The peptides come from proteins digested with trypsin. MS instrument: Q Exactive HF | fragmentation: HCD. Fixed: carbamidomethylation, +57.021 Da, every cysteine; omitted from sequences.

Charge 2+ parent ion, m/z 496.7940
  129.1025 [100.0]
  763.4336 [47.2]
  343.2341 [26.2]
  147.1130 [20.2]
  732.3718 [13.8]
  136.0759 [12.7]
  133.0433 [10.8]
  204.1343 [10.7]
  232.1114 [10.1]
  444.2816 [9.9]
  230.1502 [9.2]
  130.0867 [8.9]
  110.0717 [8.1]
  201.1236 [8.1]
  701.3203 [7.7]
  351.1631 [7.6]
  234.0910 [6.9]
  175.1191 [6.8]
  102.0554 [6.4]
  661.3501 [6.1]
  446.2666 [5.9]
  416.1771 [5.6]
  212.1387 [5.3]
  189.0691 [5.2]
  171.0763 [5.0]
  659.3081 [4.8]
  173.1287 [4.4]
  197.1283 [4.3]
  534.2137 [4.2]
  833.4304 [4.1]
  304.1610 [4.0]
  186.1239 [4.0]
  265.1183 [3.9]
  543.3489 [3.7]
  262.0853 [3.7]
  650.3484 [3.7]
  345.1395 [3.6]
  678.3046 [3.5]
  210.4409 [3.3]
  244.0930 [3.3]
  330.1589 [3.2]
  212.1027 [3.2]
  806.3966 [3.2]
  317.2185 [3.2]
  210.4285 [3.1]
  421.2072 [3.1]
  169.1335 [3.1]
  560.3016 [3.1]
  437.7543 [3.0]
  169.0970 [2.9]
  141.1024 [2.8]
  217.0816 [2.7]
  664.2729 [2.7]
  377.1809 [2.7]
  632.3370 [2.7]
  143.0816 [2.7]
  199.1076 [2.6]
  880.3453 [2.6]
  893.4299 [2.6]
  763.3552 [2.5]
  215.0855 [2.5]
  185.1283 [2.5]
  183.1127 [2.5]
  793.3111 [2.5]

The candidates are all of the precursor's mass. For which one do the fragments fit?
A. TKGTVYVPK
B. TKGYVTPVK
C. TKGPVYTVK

TKGYVTPVK, option B.

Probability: 99%
Annotated peaks:
m/z 129.10: y1-H2O
m/z 130.09: y1-NH3
m/z 136.08: imm. Y
m/z 147.11: y1
m/z 212.14: b2-H2O
m/z 230.15: b2
m/z 343.23: y3
m/z 421.21: int(GYVT)
m/z 437.75: y8-NH3 2+
m/z 444.28: y4
m/z 446.27: y8 2+
m/z 543.35: y5
m/z 632.34: b6-H2O
m/z 650.35: b6
m/z 763.43: y7